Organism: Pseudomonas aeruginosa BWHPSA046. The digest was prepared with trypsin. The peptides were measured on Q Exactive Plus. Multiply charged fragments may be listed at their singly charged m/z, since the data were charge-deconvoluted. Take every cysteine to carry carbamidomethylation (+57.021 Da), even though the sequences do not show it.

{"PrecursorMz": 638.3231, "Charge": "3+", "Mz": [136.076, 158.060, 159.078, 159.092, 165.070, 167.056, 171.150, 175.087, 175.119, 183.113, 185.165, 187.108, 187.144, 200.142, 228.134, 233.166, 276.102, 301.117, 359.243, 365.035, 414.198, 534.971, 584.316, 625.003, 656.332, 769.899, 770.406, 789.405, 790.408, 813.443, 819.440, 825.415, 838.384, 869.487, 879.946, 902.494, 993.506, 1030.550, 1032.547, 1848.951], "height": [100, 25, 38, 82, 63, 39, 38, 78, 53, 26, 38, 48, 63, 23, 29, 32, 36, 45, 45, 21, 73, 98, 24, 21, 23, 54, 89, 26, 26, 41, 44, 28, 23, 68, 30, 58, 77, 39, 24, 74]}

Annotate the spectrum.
{"175.119": "y1", "359.243": "y3", "789.405": "y7", "902.494": "y8", "1030.550": "y9", "584.316": "y10++", "656.332": "y12++", "769.899": "y14++", "819.440": "y15++", "276.102": "b2", "770.406": "y14++ M+1", "790.408": "y7 M+1"}

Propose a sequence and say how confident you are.
M[+15.9949]QVNISGHQLDVTDALR
Confidence in the match: 99%
Other contenders: none found

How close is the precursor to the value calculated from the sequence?
Computed m/z 638.3230, giving +0.1 ppm error.